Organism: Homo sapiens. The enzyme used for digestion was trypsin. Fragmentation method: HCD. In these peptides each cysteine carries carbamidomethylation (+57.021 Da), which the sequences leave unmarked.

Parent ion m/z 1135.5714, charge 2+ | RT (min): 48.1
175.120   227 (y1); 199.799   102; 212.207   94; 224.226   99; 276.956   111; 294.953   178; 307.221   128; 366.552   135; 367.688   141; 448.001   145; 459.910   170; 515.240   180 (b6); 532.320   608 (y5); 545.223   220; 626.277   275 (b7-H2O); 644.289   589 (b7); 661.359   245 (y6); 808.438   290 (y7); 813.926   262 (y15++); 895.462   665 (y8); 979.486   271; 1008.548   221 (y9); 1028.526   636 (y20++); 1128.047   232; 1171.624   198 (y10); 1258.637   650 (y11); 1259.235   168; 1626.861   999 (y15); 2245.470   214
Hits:
#1 VDVGGSEPASLSYLSFEGATKR	near certain
Calculated mass: 2269.1226 Da
Mass error: +2.5 ppm
Share of listed intensity explained: 72%
Bond coverage: 11 of 21
From protein: Exosome complex component RRP40 (EXOSC3, Q9NQT5)
Species: Homo sapiens
Precursor neutral mass: 2269.128 Da